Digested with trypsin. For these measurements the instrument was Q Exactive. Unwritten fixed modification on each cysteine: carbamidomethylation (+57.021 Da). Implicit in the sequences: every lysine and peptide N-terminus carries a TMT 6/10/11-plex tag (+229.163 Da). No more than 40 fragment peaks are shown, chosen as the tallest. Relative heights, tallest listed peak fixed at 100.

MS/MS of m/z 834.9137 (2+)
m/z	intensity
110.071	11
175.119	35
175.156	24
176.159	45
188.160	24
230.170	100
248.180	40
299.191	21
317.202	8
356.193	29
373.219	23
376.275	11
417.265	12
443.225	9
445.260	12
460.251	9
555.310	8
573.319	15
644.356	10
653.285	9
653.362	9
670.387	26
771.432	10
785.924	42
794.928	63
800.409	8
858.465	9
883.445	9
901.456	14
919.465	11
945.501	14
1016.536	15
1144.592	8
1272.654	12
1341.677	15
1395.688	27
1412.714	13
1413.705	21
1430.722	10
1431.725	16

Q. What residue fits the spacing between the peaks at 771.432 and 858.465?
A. The gap amounts to 87.033; the matching residue is serine (S) at residue mass 87.032.

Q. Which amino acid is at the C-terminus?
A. Arginine, written R.

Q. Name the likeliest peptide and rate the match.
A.
1) S(ph)GAQASSTPLSPTR (secure, 98%)

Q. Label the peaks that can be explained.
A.
175.119	y1
230.170	whole tag
356.193	y3-NH3
373.219	y3
443.225	y4-NH3
460.251	y4
555.310	b4-H3PO4
653.285	b4
653.362	y6-NH3
670.387	y6
771.432	y7
785.924	prec-H3PO4²⁺
800.409	b7-H3PO4
858.465	y8
901.456	b8-H3PO4
945.501	y9
1016.536	y10
1144.592	y11
1272.654	y13